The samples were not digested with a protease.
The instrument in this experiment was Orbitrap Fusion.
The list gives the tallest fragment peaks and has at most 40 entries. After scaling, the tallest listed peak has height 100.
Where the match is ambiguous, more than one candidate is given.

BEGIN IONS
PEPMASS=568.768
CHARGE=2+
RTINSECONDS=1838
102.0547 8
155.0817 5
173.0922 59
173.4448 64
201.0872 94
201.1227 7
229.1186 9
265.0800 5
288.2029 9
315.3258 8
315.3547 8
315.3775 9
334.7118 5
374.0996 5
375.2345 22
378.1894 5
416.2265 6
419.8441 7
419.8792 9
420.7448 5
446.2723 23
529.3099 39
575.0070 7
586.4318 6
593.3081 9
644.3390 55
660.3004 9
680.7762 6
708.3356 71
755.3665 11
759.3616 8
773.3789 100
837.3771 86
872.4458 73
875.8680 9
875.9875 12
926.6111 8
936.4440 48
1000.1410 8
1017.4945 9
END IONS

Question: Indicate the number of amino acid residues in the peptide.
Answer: Length: 10 residues.

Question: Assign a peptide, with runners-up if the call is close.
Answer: AEVEDM(+15.99)ASRI [almost certain, 99%]

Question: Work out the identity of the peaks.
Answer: 773.3789: y7-CH4SO; 201.0872: b2; 837.3771: y7; 872.4458: y8-CH4SO; 708.3356: y6; 173.0922: a2; 644.3390: y6-CH4SO; 936.4440: y8; 529.3099: y5-CH4SO; 446.2723: y4; 375.2345: y3; 288.2029: y2; 229.1186: EV internal; 593.3081: y5; 102.0547: E immonium; 201.1227: EV-CO internal

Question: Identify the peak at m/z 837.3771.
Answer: That's y7 at m/z 837.3771, in other words the last 7 residues (EDMASRI), charge 1+.

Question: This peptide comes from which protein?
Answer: Pericentrin (PCNT, O95613), residues 1847 to 1856.